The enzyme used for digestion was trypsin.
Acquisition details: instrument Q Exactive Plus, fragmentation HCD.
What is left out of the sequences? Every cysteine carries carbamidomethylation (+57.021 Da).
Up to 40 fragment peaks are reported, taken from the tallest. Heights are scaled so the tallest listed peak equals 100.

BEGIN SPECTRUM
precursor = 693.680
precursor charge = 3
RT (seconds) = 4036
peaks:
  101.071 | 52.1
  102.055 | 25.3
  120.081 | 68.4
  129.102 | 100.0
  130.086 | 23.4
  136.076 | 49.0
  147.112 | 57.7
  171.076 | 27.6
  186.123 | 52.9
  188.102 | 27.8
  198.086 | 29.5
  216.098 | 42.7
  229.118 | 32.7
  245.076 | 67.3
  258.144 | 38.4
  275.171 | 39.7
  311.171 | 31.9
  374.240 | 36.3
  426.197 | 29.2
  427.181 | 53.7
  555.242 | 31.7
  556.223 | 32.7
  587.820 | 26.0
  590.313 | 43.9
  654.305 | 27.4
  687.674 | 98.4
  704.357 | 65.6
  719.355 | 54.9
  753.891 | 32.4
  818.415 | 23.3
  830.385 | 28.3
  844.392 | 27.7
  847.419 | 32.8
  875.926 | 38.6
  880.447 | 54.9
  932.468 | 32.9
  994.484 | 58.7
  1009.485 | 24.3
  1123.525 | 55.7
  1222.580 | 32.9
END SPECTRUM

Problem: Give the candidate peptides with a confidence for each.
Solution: QSLDEVGKVEFQETDVQK
Probability correct: 99%

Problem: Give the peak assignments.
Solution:
y1 147.112
y2 275.171
y3 374.240
y5 590.313
y6 719.355
y7 847.419
y8 994.484
y9 1123.525
y12++ 704.357
y13++ 753.891
y14++ 818.415
y15++ 875.926
y16++ 932.468
b2 216.098
y1-H2O 129.102
y1-NH3 130.086
y2-NH3 258.144
y7-NH3 830.385
b2-H2O 198.086
b3-H2O 311.171
b4-H2O 426.197
b4-NH3 427.181
b5-H2O 555.242
b5-NH3 556.223
b6-H2O 654.305
b15-H2O++ 844.392
a1 101.071
a2 188.102
p-H2O+++ 687.674
internal-GK 186.123
internal-LD 229.118
internal-DE 245.076
Imm-E 102.055
Imm-F 120.081